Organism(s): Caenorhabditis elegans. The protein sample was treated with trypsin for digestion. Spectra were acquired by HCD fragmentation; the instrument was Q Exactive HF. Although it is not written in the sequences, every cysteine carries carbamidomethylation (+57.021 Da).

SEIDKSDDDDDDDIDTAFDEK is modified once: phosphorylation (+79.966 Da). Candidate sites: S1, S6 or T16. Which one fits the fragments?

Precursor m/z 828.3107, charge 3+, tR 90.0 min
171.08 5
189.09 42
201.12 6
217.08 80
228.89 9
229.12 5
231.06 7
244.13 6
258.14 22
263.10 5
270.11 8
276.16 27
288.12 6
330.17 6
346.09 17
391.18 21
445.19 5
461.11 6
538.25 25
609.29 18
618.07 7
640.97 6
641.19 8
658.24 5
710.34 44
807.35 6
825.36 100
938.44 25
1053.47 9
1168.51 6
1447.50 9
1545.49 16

The position is S6, as in SEIDKS[Phospho]DDDDDDDIDTAFDEK. b2+ at 217.08, b3+ at 330.17 and b4+ at 445.19: consistent with S6, not with S1. Supporting ion data: y6+ at 710.34, y7+ at 825.36 and y8+ at 938.44. Fit: S6, not T16.

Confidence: 99%
Ions assigned:
a2+	189.09
ID-CO internal	201.12
b2+	217.08
ID internal	229.12
DD internal	231.06
DK internal	244.13
y2-H2O+	258.14
FD internal	263.10
DTA-H2O internal	270.11
y2+	276.16
DTA internal	288.12
b3+	330.17
DDD internal	346.09
y3+	391.18
b4+	445.19
DDDD internal	461.11
y4+	538.25
y5+	609.29
y6+	710.34
y7-H2O+	807.35
y7+	825.36
y8+	938.44
y9+	1053.47
y10+	1168.51
b13-H3PO4+	1447.50
b13+	1545.49